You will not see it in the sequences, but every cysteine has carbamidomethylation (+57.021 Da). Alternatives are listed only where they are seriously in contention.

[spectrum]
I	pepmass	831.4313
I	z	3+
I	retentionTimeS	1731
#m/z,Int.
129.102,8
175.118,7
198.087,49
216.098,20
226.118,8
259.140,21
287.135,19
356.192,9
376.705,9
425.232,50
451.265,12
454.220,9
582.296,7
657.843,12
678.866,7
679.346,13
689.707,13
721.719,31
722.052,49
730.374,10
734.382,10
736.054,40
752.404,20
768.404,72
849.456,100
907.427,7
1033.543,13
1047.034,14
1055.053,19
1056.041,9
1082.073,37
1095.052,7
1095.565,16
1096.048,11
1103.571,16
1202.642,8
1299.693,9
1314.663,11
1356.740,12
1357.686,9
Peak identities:
175.118 y1
752.404 y8
376.705 y8^2
849.456 y9
425.232 y9^2
1202.642 y12
1299.693 y13
1356.740 y14
678.866 y14^2
1055.053 y21^2
1103.571 y22^2
216.098 b3
287.135 b4
259.140 y2-17
356.192 y3-17
734.382 y8-18
1095.052 y22-17^2
198.087 b3-18
226.118 internal PQ
451.265 internal PPQK
Proposed peptide: ASGAPPGGQQRQ[Deamidated]GPPQKPPGPAGPTR
Est. probability: 0.30
Could also be: ASGAPPGGQQ[Deamidated]RQGPPQKPPGPAGPTR, probability 0.25; ASGAPPGGQ[Deamidated]QRQGPPQKPPGPAGPTR, probability 0.25; anything else, probability 0.20
The doubt is over which residue is modified.
From protein: Synapsin-1 (SYN1, P17600) | Protein's organism: Homo sapiens | Observed mass: 2491.272 Da

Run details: Organism of origin: Homo sapiens. Conditions of this sample: clinical group: histologically normal; time: adult; material: retina; extract: basic reversed-phase peptide fractionation; method: basic reversed-phase fractionation, LTQ Orbitrap Elite; fraction: 18. Protein digestion was performed with trypsin. Peptides were fragmented with HCD.